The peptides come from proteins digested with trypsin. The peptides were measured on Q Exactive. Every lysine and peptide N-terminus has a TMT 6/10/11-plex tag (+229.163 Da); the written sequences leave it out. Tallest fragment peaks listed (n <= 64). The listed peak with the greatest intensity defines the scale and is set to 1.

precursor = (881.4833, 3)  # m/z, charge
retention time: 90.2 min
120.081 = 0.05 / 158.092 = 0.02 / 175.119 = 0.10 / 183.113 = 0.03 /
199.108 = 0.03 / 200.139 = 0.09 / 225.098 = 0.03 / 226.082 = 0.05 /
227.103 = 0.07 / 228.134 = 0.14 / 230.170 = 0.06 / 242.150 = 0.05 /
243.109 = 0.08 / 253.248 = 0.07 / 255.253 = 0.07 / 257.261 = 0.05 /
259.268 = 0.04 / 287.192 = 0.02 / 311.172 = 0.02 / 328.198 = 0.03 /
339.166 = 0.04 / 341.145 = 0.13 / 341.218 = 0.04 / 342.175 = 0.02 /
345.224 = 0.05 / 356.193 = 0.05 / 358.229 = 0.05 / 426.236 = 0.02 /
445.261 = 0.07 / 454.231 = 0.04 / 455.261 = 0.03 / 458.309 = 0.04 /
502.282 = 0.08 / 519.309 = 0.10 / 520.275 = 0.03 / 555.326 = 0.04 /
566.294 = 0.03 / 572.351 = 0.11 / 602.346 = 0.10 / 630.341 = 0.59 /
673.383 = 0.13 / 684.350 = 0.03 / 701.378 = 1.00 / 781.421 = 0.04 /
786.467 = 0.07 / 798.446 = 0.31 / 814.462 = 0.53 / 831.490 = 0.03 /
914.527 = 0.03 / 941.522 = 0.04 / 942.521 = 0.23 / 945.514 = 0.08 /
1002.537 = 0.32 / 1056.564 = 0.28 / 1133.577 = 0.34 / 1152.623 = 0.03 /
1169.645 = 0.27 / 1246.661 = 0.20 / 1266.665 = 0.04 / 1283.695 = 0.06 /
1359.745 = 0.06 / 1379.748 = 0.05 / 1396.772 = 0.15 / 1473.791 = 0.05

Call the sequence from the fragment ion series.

Neutral precursor mass: 2641.428 Da, from m/z 881.4833 at charge 3+.

y series read C-terminus first; origin at water plus a proton (19.018):
y1 175.119: +156.101 = R
y3 345.224: +170.105 = a gap consistent with A + V, or G + L/I
y4 458.309: +113.085 = L/I
y5 572.351: +114.042 = N
y7 798.446: +226.095 = a gap consistent with E + P
y8 945.514: +147.068 = F
y9 1002.537: +57.023 = G
y10 1133.577: +131.040 = M
y11 1246.661: +113.084 = L/I
y12 1359.745: +113.084 = L/I
y13 1473.791: +114.046 = N
Subtract the last y ion from the whole peptide (MH+): 1168.64 = a gap of unknown composition

b series, read from the N-terminus, beginning at a proton (1.007):
b1 287.192: +286.185 = G with the terminal +229.16
b2 358.229: +71.037 = A
b3 445.261: +87.032 = S
b4 502.282: +57.021 = G
b5 630.341: +128.059 = Q
b6 701.378: +71.037 = A
b7 814.462: +113.084 = L/I
b8 942.521: +128.059 = Q
b9 1056.564: +114.043 = N
b10 1169.645: +113.081 = L/I
b11 1283.695: +114.050 = N
b12 1396.772: +113.077 = L/I

Putting the steps together: GASGQALQNLNLLMGF<gap 226.095>NL<gap 170.105>R. This is not a full sequence. I and L are not distinguished.

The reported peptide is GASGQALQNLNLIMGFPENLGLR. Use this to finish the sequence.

Gap 226.095 -> PE (226.095)
Gap 170.105 -> GL (170.106)
Peptide mass: 2641.421 Da (calculated).

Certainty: confident, 99%
Fragment assignments:
mz,ion
701.38,b6
630.34,b5
814.46,b7
1133.58,y10
1002.54,y9
798.45,y7
1056.56,b9
1169.65,b10
942.52,b8
1246.66,y11
1396.77,b12
228.13,int(NL)
341.15,int(PEN)
673.38,a6
572.35,y5
175.12,y1
602.35,a5
200.14,int(NL-CO)
502.28,b4
945.51,y8
243.11,int(QN)
445.26,b3
786.47,a7
227.10,int(PE)
1283.70,b11
230.17,whole tag
1359.75,y12
1473.79,y13
358.23,b2
1379.75,b12-NH3
356.19,int(LQN)
242.15,int(LQ)
345.22,y3
120.08,immonium F
1266.67,b11-NH3
781.42,y7-NH3
341.22,int(LNL)
454.23,int(PENL)
555.33,y5-NH3
458.31,y4
328.20,y3-NH3
1152.62,b10-NH3
914.53,a8
199.11,int(PE-CO)
684.35,b6-NH3
455.26,int(NLNL)
287.19,b1
342.18,int(NLN)
158.09,y1-NH3